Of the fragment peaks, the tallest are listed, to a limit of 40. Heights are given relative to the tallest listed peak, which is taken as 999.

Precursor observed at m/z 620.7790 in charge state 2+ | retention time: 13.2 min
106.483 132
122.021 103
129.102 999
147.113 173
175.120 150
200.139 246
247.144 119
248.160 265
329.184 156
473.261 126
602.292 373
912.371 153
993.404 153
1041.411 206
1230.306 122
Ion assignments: [(129.10, "y1-H2O"), (602.29, "b5"), (248.16, "y2"), (200.14, "b2"), (1041.41, "y8"), (147.11, "y1"), (329.18, "b3"), (912.37, "y7"), (993.40, "b8")]
Candidate: AKESWEM(ox)DTK (99%)
Mods: oxidation on M7
Chemical formula: C52H81N13O20S
Calculated mass: 1239.5442 Da
Share of listed intensity explained: 78%
Bonds covered: 5 of 9
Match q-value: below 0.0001
Source protein: peptidylprolyl isomerase (FKBP5, G3MXV0)
Protein positions: 253-262
Residues the ladder does not order: A1-K2, S4-W5, E6-D8

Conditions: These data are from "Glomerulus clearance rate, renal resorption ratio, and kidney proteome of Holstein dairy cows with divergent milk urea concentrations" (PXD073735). The sample originates from Bos taurus. Conditions of this sample: strain: German Holstein; material: kidney cortex and medulla; medium: total mixed ration, 15% crude protein. The enzyme used for digestion was trypsin. Measured on Q Exactive HF.